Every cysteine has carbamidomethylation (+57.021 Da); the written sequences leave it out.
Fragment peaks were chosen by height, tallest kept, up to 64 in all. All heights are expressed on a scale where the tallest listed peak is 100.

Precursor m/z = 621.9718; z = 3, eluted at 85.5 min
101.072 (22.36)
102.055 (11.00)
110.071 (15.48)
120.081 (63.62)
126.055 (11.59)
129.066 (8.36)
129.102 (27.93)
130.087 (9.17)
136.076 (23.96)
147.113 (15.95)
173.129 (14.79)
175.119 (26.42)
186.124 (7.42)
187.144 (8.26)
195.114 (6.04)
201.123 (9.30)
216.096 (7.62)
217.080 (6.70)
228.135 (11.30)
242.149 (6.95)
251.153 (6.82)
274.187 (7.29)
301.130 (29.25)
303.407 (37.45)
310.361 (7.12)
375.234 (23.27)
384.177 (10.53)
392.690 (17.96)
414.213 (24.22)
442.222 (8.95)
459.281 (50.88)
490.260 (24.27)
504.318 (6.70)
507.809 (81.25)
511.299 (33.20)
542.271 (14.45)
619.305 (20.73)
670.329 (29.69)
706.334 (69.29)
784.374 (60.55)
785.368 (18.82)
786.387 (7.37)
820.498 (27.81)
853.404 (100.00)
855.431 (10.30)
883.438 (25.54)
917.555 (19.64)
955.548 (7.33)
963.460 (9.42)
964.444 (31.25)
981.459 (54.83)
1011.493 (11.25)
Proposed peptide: YHLQQNVQFSEDTVR (0.99)
Modified residues: none
Calculated mass: 1862.8911 Da
Mass error: +1.3 ppm
Matched intensity: 65%
Bonds covered: 13 of 14
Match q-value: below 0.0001
Protein: Serine/threonine-protein kinase 32C (STK32C, Q86UX6)
Organism: Homo sapiens
Measured neutral mass: 1862.894 Da
Order taken from the database: Y1-H2
Peak assignments: 101.072 (imm Q), 102.055 (imm E), 110.071 (imm H), 120.081 (imm F), 136.076 (imm Y), 173.129 (int TV-CO), 175.119 (y1), 201.123 (int TV), 217.080 (int SE), 228.135 (int VQ), 242.149 (int LQ), 274.187 (y2), 301.130 (b2), 375.234 (y3), 384.177 (b6-NH3++), 392.690 (b6++), 414.213 (b3), 442.222 (b7++), 490.260 (y4), 542.271 (b4), 619.305 (y5), 670.329 (b5), 706.334 (y6), 784.374 (b6), 853.404 (y7), 883.438 (b7), 963.460 (y8-H2O), 964.444 (y8-NH3), 981.459 (y8), 1011.493 (b8)

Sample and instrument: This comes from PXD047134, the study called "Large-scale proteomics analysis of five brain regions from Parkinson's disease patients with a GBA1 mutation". Species: Homo sapiens. Experimental condition: material: brain tissue; clinical group: idiopathic Parkinson's disease. The digesting enzyme was trypsin. Spectra were recorded on Q Exactive HF using HCD fragmentation.